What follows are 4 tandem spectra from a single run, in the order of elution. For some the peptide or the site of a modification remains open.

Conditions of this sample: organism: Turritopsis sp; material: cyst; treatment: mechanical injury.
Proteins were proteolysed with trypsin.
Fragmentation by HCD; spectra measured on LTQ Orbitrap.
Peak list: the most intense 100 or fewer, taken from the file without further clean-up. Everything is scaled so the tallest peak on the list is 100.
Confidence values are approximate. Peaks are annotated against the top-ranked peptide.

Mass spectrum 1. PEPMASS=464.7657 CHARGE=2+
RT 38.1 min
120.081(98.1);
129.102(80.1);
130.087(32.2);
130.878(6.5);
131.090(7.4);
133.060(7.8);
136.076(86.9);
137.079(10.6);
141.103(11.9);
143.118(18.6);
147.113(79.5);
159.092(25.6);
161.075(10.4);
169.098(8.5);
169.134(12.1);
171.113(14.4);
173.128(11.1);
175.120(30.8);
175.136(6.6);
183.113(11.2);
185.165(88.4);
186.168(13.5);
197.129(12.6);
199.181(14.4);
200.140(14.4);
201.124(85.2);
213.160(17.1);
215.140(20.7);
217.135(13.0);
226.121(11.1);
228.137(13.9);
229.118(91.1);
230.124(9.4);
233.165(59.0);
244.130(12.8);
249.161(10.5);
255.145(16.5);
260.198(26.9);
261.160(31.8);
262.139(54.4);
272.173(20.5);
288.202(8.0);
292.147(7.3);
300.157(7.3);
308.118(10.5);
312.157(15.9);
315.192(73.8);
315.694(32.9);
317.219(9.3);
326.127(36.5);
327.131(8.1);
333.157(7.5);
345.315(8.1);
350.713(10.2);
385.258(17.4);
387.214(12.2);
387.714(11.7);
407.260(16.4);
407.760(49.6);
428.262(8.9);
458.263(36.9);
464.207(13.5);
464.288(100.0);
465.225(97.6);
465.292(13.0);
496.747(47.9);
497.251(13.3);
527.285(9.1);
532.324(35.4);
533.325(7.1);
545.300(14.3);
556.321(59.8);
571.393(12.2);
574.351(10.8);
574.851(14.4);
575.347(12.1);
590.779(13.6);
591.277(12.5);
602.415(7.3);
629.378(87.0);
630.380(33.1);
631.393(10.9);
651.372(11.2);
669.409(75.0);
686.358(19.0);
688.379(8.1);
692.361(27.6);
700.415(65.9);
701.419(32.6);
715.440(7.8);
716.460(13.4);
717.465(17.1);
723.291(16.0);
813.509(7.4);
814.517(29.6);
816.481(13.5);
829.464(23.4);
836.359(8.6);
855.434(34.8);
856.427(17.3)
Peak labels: none made
Interpretation: none found

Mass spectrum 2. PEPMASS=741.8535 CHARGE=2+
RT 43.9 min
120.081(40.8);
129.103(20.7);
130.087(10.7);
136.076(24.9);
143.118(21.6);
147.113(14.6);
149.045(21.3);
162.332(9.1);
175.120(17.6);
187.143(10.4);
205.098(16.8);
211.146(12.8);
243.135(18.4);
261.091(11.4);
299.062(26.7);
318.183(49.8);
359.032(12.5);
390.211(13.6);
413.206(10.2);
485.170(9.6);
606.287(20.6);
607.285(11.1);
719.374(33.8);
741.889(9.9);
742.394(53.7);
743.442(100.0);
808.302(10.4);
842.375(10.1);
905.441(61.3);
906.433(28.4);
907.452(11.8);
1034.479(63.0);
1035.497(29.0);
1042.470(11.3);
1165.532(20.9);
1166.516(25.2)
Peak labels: none made
Interpretation: no peptide assigned

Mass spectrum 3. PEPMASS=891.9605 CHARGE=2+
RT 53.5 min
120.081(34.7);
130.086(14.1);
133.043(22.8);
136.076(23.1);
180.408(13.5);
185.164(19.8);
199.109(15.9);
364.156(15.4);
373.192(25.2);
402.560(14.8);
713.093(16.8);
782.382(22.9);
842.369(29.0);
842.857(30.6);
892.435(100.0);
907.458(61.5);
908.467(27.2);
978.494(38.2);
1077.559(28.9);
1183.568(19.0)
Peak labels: 907.46 is y(8); 978.49 is y(9); 1077.56 is y(10); 373.19 is b(3); 130.09 is y(1)-NH3; 185.16 is a(2); 120.08 is immonium F; 133.04 is immonium C(cam); 908.47 is y(8) iso1
Interpretation: LVC[+57.0215]FSVVAPSSFENVK (90%)
Molecular formula: C81H127N19O24S

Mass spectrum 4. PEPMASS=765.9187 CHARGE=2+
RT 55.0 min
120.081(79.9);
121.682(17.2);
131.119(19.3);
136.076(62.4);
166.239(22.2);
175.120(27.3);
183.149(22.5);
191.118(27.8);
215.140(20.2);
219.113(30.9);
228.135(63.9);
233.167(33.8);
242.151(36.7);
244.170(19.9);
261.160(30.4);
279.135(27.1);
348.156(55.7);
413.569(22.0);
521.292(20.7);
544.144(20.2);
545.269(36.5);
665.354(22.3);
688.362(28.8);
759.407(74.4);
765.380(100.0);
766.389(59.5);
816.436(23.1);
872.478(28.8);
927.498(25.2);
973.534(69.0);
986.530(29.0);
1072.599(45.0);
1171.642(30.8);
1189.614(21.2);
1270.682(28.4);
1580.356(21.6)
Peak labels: 175.12 is y(1); 759.41 is y(6); 872.48 is y(7); 973.53 is y(8); 228.14 is b(2)
Interpretation: QVTVETLEGLERR selected as M+1 (75%)